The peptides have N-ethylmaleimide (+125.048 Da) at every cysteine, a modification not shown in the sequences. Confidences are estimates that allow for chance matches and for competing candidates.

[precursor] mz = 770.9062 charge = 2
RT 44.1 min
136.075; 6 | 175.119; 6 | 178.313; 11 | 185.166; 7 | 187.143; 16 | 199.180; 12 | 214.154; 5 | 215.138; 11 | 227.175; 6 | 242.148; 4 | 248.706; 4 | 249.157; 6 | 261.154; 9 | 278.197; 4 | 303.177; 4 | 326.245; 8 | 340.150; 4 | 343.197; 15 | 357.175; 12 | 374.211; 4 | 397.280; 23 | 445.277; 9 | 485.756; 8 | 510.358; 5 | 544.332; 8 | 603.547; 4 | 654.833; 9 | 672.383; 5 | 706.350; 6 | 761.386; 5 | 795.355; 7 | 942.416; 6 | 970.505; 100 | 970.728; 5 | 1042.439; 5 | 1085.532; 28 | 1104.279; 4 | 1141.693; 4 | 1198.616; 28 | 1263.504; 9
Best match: TLQLDPSNQAVAQR 0.99
Modified residues: none
Calculated monoisotopic mass: 1539.8005 Da
Precursor error: -1.7 ppm
Explained intensity: 59%
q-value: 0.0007
Measured neutral mass: 1539.798 Da
Residues the ladder does not order: T1-L2, P6-N8, Q9-V11
Fragment assignments:
y1: 175.12
y2: 303.18
y3: 374.21
y6: 672.38
y9: 970.51
y9²⁺: 485.76
y10: 1085.53
y11: 1198.62
b2: 215.14
b3: 343.20
y12-H2O²⁺: 654.83
a2: 187.14
int LQ-CO: 214.15
int LQ: 242.15
int QLD: 357.18

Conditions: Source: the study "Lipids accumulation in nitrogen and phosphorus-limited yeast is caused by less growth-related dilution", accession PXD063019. Organisms in this study: Yarrowia lipolytica and Rhodotorula toruloides. The sample: strain: IFO0880; material: cells; method: label-free data-dependent acquisition, Orbitrap Fusion Lumos. Peptides were generated by digestion with trypsin. Tandem mass spectra were obtained by HCD.